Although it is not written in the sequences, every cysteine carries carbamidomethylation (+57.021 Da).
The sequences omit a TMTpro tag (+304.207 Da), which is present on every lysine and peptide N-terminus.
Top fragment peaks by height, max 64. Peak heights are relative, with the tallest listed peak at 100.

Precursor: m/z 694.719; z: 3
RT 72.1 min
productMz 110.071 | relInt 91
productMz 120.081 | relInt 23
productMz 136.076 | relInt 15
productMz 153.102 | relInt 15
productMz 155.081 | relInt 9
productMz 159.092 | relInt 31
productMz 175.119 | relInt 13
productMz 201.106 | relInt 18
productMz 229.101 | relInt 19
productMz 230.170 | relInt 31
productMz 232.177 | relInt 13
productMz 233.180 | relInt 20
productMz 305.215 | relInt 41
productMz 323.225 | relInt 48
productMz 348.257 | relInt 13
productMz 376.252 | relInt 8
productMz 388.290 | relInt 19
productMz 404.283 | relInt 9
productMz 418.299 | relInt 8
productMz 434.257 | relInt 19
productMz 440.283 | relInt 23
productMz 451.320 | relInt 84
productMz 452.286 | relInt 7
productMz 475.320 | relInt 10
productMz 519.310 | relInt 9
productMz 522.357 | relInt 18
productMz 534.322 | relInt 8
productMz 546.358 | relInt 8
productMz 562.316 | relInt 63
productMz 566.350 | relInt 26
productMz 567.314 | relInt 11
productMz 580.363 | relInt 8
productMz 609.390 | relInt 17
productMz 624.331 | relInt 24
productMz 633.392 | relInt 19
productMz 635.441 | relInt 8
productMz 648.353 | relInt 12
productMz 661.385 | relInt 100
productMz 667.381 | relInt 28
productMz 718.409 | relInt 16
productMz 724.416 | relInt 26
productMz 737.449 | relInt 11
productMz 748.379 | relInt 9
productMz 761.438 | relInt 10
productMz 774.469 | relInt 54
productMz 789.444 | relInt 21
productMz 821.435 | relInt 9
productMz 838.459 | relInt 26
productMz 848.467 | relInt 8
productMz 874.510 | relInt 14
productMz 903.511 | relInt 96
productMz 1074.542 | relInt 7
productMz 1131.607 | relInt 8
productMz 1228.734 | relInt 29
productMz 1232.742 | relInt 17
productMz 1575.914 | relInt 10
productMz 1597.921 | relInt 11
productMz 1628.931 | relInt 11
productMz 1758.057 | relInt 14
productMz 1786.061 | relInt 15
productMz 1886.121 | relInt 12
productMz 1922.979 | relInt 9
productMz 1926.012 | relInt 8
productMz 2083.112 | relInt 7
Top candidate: EQVLEPMLNGTDK
Match probability: 99%
PTMs: only the fixed ones
Calculated mass: 2081.1324 Da
Intensity explained: 44%
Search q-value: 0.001
Taxon: Rattus norvegicus
Residues the ladder does not order: P6-M7, G10-T11
Assignments:
productMz 110.071 | relInt 91 | label unknown
productMz 120.081 | relInt 23 | label unknown
productMz 136.076 | relInt 15 | label unknown
productMz 153.102 | relInt 15 | label unknown
productMz 155.081 | relInt 9 | label unknown
productMz 159.092 | relInt 31 | label unknown
productMz 175.119 | relInt 13 | label unknown
productMz 201.106 | relInt 18 | label int. PM-CO
productMz 229.101 | relInt 19 | label int. PM
productMz 230.170 | relInt 31 | label unknown
productMz 232.177 | relInt 13 | label unknown
productMz 233.180 | relInt 20 | label unknown
productMz 305.215 | relInt 41 | label intact tag
productMz 323.225 | relInt 48 | label unknown
productMz 348.257 | relInt 13 | label unknown
productMz 376.252 | relInt 8 | label unknown
productMz 388.290 | relInt 19 | label unknown
productMz 404.283 | relInt 9 | label unknown
productMz 418.299 | relInt 8 | label unknown
productMz 434.257 | relInt 19 | label b1
productMz 440.283 | relInt 23 | label unknown
productMz 451.320 | relInt 84 | label y1
productMz 452.286 | relInt 7 | label unknown
productMz 475.320 | relInt 10 | label unknown
productMz 519.310 | relInt 9 | label unknown
productMz 522.357 | relInt 18 | label unknown
productMz 534.322 | relInt 8 | label a2
productMz 546.358 | relInt 8 | label unknown
productMz 562.316 | relInt 63 | label b2
productMz 566.350 | relInt 26 | label y2
productMz 567.314 | relInt 11 | label unknown
productMz 580.363 | relInt 8 | label unknown
productMz 609.390 | relInt 17 | label unknown
productMz 624.331 | relInt 24 | label unknown
productMz 633.392 | relInt 19 | label a3
productMz 635.441 | relInt 8 | label unknown
productMz 648.353 | relInt 12 | label unknown
productMz 661.385 | relInt 100 | label b3
productMz 667.381 | relInt 28 | label unknown
productMz 718.409 | relInt 16 | label unknown
productMz 724.416 | relInt 26 | label y4
productMz 737.449 | relInt 11 | label unknown
productMz 748.379 | relInt 9 | label unknown
productMz 761.438 | relInt 10 | label unknown
productMz 774.469 | relInt 54 | label b4
productMz 789.444 | relInt 21 | label unknown
productMz 821.435 | relInt 9 | label y5-NH3
productMz 838.459 | relInt 26 | label y5
productMz 848.467 | relInt 8 | label unknown
productMz 874.510 | relInt 14 | label unknown
productMz 903.511 | relInt 96 | label b5
productMz 1074.542 | relInt 7 | label unknown
productMz 1131.607 | relInt 8 | label b7
productMz 1228.734 | relInt 29 | label unknown
productMz 1232.742 | relInt 17 | label unknown
productMz 1575.914 | relInt 10 | label unknown
productMz 1597.921 | relInt 11 | label unknown
productMz 1628.931 | relInt 11 | label unknown
productMz 1758.057 | relInt 14 | label unknown
productMz 1786.061 | relInt 15 | label unknown
productMz 1886.121 | relInt 12 | label unknown
productMz 1922.979 | relInt 9 | label unknown
productMz 1926.012 | relInt 8 | label unknown
productMz 2083.112 | relInt 7 | label unknown

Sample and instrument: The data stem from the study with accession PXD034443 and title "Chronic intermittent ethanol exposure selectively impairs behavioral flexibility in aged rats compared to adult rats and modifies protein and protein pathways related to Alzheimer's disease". The sample derives from Rattus norvegicus. Recorded for this sample: material: hippocampus; time: aged (70 weeks old at start); tmt mix: ethanol gavage and water gavage rats; fraction: 22. Protein cleavage by trypsin. Recorded on Q Exactive HF.